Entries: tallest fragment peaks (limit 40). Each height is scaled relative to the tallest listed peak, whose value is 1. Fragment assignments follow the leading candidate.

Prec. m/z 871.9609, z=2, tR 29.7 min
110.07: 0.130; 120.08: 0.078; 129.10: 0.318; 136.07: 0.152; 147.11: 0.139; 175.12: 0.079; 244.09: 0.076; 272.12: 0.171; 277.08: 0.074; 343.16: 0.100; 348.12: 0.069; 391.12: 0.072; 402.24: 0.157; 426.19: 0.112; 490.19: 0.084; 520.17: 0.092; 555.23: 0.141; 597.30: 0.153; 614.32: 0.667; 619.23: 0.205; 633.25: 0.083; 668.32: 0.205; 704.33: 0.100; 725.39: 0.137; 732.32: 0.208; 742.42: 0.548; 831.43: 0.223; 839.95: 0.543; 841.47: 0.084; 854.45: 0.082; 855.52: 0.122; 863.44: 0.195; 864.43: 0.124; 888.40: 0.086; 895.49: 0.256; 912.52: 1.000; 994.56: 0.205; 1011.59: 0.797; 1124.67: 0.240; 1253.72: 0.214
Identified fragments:
- y8, 912.52
- y9, 1011.59
- y5, 614.32
- y6, 742.42
- parent-CH4SO 2+, 839.95
- a2, 129.10
- y8-NH3, 895.49
- y10, 1124.67
- y11, 1253.72
- b7, 732.32
- b6, 619.23
- b7-CH4SO, 668.32
- y9-NH3, 994.56
- parent-NH3 2+, 863.44
- b3, 272.12
- y3, 402.24
- y5-NH3, 597.30
- b6-CH4SO, 555.23
- y6-NH3, 725.39
- b5-CH4SO, 426.19
- b4, 343.16
- a7, 704.33
- b9, 888.40
- b5, 490.19
- int. GDA, 244.09
- int. M[Oxidation]E, 277.08
- int. AM[Oxidation]E, 348.12
Ranking:
#1 VGDAM[Oxidation]EIVGIKPDRLN: 99%
Mods: oxidation on M5
Chemical formula: C74H127N21O25S
Calculated monoisotopic mass: 1741.9033 Da
Error: +2.3 ppm
Explained intensity: 83%
Backbone bonds with an ion: 10 of 15
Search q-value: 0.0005
Peptide ends: one end was not made by the enzyme
Order not fixed by the main ion series: V1-D3, P12-D13, R14-N16

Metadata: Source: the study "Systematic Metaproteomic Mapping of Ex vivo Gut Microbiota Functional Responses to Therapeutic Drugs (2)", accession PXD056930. Recorded for this sample: organism: human gut metagenome; material: feces (ex vivo cultured gut microbiota). Proteolytic enzyme: trypsin. Run on Orbitrap Exploris 480, fragmented with HCD.